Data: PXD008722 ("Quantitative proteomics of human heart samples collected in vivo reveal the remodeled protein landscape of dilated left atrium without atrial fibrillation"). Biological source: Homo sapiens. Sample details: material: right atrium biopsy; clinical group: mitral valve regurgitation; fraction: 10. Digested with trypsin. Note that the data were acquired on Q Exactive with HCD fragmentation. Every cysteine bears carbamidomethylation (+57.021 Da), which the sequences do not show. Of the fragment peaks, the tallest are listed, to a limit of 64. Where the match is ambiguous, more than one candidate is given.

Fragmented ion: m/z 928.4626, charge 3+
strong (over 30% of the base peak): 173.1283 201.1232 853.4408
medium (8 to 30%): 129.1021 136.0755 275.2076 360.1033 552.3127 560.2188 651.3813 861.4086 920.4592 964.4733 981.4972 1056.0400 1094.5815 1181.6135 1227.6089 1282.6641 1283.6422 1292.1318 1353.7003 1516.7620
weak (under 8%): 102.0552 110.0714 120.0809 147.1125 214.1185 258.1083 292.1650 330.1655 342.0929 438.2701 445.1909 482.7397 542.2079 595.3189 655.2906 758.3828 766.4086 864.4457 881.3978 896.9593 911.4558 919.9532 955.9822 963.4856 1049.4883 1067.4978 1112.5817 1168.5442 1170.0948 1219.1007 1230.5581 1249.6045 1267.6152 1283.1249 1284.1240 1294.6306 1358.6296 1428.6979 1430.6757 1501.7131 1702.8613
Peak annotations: 102.0552 Imm-E | 110.0714 Imm-H | 129.1021 y1-H2O+ | 136.0755 Imm-Y | 147.1125 y1+ | 173.1283 a2+ | 201.1232 b2+ | 214.1185 int VN | 275.2076 y2+ | 292.1650 int YK | 330.1655 b3+ | 342.0929 int EDD-H2O | 360.1033 int EDD | 438.2701 y3+ | 445.1909 b4+ | 482.7397 y8-NH3++ | 542.2079 b5-H2O+ | 552.3127 y4+ | 560.2188 b5+ | 651.3813 y5+ | 655.2906 b6-H2O+ | 766.4086 y6+ | 853.4408 y7+ | 911.4558 y16-H2O++ | 920.4592 y16++ | 955.9822 y17++ | 963.4856 y8-H2O+ | 964.4733 y8-NH3+ | 981.4972 y8+ | 1056.0400 y19++ | 1094.5815 y9+ | 1112.5817 y20++ | 1168.5442 b11+ | 1170.0948 y21++ | 1181.6135 y10+ | 1219.1007 y22-NH3++ | 1227.6089 y22++ | 1249.6045 b12-H2O+ | 1267.6152 b12+ | 1282.6641 y11+ | 1283.1249 y23-H2O++ | 1292.1318 y23++ | 1353.7003 y12+ | 1430.6757 b13+ | 1501.7131 b14+ | 1516.7620 y13+ | 1702.8613 y15+
Match: SLEDDISLAHSVYATSLQSDVNYKK (0.99)
Chemical formula: C121H191N31O44
Error: -0.1 ppm
Bonds covered: 22 of 24
Protein: Nebulin-related-anchoring protein (NRAP, Q86VF7)
Protein positions: 1081-1105
Organism: Homo sapiens
Observed mass: 2782.366 Da
Order not shown by the fragments: S1-L2, S7-L8